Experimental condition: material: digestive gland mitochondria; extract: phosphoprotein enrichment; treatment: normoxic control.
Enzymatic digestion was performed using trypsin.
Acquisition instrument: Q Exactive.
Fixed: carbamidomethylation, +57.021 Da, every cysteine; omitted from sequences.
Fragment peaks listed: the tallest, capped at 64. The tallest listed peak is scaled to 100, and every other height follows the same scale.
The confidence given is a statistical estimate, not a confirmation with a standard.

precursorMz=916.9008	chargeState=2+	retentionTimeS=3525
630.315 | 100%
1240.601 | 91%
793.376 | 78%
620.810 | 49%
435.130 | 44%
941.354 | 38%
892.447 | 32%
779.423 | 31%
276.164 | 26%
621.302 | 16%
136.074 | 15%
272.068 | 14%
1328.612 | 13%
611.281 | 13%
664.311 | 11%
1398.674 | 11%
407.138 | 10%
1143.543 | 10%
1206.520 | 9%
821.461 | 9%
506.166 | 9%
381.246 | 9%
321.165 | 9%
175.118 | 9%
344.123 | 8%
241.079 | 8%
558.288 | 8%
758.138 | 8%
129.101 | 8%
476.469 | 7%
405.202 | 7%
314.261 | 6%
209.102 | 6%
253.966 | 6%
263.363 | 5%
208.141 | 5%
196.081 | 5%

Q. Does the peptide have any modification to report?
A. Yes: cyclisation to pyroglutamate on the N-terminus.

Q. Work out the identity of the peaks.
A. {"y5": 630.32, "y11": 1240.60, "y6": 793.38, "y11++": 620.81, "b3": 435.13, "b9": 941.35, "y7": 892.45, "y2": 276.16, "immonium Y": 136.07, "b2": 272.07, "y12++": 664.31, "y13": 1398.67, "a3": 407.14, "y10": 1143.54, "b4": 506.17, "y1": 175.12, "y3": 405.20}

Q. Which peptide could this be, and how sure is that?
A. {"[-17.0265]-QCYASPGGHVYPQETR": 0.99}

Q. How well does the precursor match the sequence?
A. The error is -4.2 ppm, given a calculated m/z of 916.9047.

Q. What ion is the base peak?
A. The ion y5 gives the peak at m/z 630.315; it corresponds to the last 5 residues (PQETR), charge 1+.

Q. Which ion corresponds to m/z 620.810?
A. At m/z 620.810 the ion is y11++, which denotes the last 11 residues (PGGHVYPQETR), charge 2+.